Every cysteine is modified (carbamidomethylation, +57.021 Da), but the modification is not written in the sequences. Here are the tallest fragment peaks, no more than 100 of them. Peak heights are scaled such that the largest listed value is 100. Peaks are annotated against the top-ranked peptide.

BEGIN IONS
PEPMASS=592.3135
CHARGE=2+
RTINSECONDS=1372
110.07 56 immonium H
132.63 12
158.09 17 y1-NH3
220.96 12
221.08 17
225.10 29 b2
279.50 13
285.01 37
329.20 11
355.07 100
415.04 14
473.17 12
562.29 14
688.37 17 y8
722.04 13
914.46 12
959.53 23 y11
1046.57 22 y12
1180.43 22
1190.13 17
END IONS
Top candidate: HSSALGGASLGAR
Certainty: 0.90
Calculated monoisotopic mass: 1182.6105 Da
Error: +1.6 ppm
Cleavages seen: 3 of 12
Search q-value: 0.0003
Protein match: N-acetyl-D-glucosamine kinase (NAGK, Q9UJ70)
Neutral mass: 1182.612 Da

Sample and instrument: In terms of species, the sample is from Homo sapiens. Conditions of this sample: material: skin. The protein sample was treated with trypsin for digestion. Instrument: Orbitrap Exploris 480, HCD.